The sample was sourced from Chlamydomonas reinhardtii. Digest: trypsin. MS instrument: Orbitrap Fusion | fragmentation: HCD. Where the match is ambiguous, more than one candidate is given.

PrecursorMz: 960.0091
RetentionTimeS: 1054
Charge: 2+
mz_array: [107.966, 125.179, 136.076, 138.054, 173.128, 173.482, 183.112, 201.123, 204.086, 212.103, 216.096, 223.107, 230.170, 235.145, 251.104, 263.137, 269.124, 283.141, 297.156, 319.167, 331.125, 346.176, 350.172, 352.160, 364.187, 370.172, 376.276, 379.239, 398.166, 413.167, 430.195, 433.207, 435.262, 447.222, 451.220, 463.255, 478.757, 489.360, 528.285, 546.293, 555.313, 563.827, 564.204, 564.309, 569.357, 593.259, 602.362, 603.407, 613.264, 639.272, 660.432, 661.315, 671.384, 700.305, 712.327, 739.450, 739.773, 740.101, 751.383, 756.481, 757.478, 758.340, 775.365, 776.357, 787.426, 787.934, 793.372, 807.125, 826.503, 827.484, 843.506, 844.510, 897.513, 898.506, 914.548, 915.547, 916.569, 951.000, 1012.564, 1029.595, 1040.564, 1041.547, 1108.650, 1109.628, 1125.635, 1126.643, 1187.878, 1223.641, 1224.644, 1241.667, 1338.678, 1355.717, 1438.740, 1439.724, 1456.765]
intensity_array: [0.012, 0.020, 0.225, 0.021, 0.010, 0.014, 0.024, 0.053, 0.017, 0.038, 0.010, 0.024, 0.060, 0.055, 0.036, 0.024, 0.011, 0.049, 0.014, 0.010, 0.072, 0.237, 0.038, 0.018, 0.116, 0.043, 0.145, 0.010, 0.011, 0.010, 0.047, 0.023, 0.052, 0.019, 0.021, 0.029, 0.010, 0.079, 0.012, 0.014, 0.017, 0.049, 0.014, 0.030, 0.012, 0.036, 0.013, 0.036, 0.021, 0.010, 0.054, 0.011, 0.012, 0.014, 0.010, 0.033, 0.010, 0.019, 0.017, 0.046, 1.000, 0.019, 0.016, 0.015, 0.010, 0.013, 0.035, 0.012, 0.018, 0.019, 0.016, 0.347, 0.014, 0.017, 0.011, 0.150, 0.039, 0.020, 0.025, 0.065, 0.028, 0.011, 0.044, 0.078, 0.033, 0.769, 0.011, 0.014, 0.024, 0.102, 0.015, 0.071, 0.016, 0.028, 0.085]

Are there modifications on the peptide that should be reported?
Yes, a TMT 6/10/11-plex tag on K16.

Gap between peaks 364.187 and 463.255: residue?
The gap is 99.068, which matches valine (V), residue mass 99.068.

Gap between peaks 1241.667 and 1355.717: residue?
The separation is 114.050, consistent with asparagine (N) at residue mass 114.043.

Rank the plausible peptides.
LSYVTNDPNASPGNLK[+229.1629] - 99%

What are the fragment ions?
376.276: y1, 489.360: y2, 603.407: y3, 660.432: y4, 757.478: y5, 844.510: y6, 915.547: y7, 1029.595: y8, 1126.643: y9, 563.827: y9^2, 1241.667: y10, 1355.717: y11, 1456.765: y12, 201.123: b2, 364.187: b3, 463.255: b4, 564.309: b5, 793.372: b7, 826.503: y6-18, 827.484: y6-17, 1012.564: y8-17, 1108.650: y9-18, 1109.628: y9-17, 555.313: y9-17^2, 1223.641: y10-18, 1224.644: y10-17, 1338.678: y11-17, 1438.740: y12-18, 1439.724: y12-17, 183.112: b2-18, 346.176: b3-18, 546.293: b5-18, 661.315: b6-17, 775.365: b7-18, 776.357: b7-17, 173.128: a2, 435.262: a4, 951.000: p-18^2, 212.103: int. PN, 216.096: int. TN, 223.107: int. SY-28, 235.145: int. YV-28, 251.104: int. SY, 263.137: int. YV, 269.124: int. PGN, 283.141: int. PNA, 331.125: int. TND, 350.172: int. SYV, 370.172: int. PNAS, 398.166: int. DPNA, 430.195: int. VTND, 451.220: int. SYVT, 136.076: imm Y, 230.170: tag ion

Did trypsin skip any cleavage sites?
None were missed.

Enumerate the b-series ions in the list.
b2, b3, b4, b5 and b7.

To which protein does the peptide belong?
PPM-type phosphatase domain-containing protein (CHLRE_01g030200v5, A8HQG8), residues 93 to 108.

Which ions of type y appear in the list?
y1, y2, y3, y4, y5, y6, y7, y8, y9, y10, y11 and y12.